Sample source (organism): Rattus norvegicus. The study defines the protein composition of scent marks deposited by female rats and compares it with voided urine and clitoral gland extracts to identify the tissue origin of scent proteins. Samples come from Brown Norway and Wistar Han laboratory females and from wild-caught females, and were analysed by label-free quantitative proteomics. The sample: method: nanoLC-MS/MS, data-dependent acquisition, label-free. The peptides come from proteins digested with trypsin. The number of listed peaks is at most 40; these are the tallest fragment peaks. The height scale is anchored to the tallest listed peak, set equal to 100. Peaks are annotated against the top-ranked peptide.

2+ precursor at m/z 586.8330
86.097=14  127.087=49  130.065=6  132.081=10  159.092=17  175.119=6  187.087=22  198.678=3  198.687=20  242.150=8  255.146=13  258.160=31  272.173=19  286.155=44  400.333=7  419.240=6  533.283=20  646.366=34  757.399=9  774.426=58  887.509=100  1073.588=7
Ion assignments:
mz,ion
175.119,y1
272.173,y2
419.240,y3
533.283,y4
646.366,y5
774.426,y6
887.509,y7
1073.588,y8
286.155,b2
255.146,y2-NH3
757.399,y6-NH3
258.160,a2
242.150,internal-LQ
86.097,Imm-L/I
159.092,Imm-W
Call: VWLQINFPR
Match probability: 0.99
Formula: C57H85N15O12
Mass error: +1.1 ppm
Share of listed intensity explained: 77%
Residues whose order the peaks leave open: none